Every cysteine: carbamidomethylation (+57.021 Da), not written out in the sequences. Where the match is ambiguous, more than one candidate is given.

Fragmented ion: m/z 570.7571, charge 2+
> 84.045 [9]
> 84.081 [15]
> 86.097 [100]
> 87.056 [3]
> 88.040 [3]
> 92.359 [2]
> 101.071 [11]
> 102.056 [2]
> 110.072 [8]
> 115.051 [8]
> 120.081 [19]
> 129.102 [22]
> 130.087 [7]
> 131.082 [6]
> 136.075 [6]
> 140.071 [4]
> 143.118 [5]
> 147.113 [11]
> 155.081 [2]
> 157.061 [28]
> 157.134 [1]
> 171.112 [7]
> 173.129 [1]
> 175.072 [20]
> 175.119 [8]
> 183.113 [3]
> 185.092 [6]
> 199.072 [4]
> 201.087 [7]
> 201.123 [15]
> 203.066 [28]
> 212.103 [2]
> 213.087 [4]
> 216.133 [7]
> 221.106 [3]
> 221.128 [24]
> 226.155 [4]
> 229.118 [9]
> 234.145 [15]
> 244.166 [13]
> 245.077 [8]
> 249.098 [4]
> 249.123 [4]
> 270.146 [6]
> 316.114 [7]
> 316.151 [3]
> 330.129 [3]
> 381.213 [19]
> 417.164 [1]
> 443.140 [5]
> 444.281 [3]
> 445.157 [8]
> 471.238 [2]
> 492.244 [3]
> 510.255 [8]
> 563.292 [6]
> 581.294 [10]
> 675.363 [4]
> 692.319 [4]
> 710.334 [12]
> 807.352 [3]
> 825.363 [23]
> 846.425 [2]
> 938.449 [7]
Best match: SDLDEAEFSK
Match confidence: 99%
Calculated monoisotopic mass: 1139.4982 Da
Error: +1.2 ppm
Bond coverage: 8 of 9
Neutral mass: 1139.500 Da
Stretches of unproven order: S1-D2
Interpreted peaks: 84.045 is immonium E-H2O | 84.081 is immonium K-NH3 | 86.097 is immonium L/I | 88.040 is immonium D | 102.056 is immonium E | 120.081 is immonium F | 129.102 is y1-H2O | 130.087 is y1-NH3 | 147.113 is y1 | 175.072 is a2 | 201.087 is internal EA | 201.123 is internal DL-CO | 203.066 is b2 | 216.133 is y2-H2O | 229.118 is internal DL | 234.145 is y2 | 245.077 is internal DE | 316.114 is internal DEA | 316.151 is b3 | 330.129 is internal EAE | 381.213 is y3 | 445.157 is internal DEAE | 492.244 is y4-H2O | 510.255 is y4 | 581.294 is y5 | 692.319 is y6-H2O | 710.334 is y6 | 807.352 is y7-H2O | 825.363 is y7 | 938.449 is y8

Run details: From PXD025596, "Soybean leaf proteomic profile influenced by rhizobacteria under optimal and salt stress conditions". Organism(s): Glycine max. Soybean seeds were inoculated with the rhizobacteria Rhizobium sp. SL42, Hydrogenophaga sp. SL48, or both, with or without Bradyrhizobium japonicum, and grown under optimal or 150 mM NaCl conditions. Leaf proteomes were compared between inoculated and control plants to study growth promotion and salt stress responses. Conditions of this sample: material: leaf; setting: growth chamber, vermiculite; time: 28 days after planting. The proteins had been digested by trypsin. What were the spectra measured on? Q Exactive HF.